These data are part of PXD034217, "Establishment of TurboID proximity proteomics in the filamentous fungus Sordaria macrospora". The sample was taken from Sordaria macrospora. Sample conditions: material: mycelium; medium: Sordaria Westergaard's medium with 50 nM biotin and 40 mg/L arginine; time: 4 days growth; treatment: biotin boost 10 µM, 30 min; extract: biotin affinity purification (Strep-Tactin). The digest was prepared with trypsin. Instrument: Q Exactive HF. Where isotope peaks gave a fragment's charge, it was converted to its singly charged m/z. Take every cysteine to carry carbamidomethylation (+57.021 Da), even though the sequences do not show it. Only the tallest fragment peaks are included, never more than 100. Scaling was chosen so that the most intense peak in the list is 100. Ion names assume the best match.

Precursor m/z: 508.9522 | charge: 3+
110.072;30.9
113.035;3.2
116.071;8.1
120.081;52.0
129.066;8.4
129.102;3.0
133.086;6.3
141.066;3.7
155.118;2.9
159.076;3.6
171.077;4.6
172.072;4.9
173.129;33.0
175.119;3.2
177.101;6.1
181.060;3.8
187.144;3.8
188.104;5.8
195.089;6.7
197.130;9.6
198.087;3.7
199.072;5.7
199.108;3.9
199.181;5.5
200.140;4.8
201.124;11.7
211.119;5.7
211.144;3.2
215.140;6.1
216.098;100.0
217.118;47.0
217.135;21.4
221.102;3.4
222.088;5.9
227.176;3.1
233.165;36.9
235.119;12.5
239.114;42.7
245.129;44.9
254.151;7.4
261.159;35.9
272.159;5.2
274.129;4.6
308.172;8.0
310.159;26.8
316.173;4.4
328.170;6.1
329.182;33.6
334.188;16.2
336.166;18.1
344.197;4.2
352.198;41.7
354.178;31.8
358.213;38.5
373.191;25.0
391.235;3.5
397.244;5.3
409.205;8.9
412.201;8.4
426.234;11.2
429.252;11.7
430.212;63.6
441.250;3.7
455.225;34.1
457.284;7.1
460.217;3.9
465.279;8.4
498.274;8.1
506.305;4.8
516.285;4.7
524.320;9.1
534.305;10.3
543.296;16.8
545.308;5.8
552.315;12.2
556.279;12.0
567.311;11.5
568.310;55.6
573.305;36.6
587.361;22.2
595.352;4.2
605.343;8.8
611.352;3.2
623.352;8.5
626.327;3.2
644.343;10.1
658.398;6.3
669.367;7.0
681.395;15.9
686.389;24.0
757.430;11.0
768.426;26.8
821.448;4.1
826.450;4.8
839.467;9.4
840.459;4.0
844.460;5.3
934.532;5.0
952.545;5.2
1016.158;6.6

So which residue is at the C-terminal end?
T, that is, threonine.

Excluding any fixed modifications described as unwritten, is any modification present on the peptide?
No, none to report.

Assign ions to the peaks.
216.098 = b2, 568.310 = y5, 120.081 = imm. F, 217.118 = y2, 245.129 = int PF, 239.114 = int TH, 352.198 = int LTH, 358.213 = int IPF, 233.165 = int FL-CO, 573.305 = b5, 261.159 = int FL, 455.225 = y4, 329.182 = b3, 173.129 = int SL-CO, 354.178 = y3, 110.072 = imm. H, 768.426 = y7, 686.389 = b6, 217.135 = int PF-CO, 336.166 = y3-H2O, 334.188 = int LTH-H2O, 681.395 = y6, 235.119 = int HP, 556.279 = b5-NH3, 201.124 = int SL, 429.252 = int PFLA, 426.234 = b4, 757.430 = b7, 197.130 = int LT-H2O, 839.467 = y8, 409.205 = b4-NH3, 254.151 = int LAS-H2O, 669.367 = b6-NH3, 658.398 = a6, 215.140 = int LT, 188.104 = a2, 545.308 = a5, 199.072 = b2-NH3, 211.119 = int TH-CO, 199.181 = int LL-CO, 844.460 = b8, 272.159 = int LAS, 952.545 = y9, 934.532 = y9-H2O, 826.450 = b8-H2O, 516.285 = int PFLAS, 821.448 = y8-H2O, 199.108 = y2-H2O, 187.144 = int LT-CO, 198.087 = b2-H2O, 141.066 = int AS-H2O, 159.076 = int AS, 221.102 = int TH-H2O, 211.144 = int IP, 227.176 = int LL

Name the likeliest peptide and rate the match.
TNIPFLASLLTHPT
Match confidence: 0.99

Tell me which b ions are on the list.
b2, b3, b4, b5, b6, b7 and b8.

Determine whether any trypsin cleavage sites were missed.
Count: 0.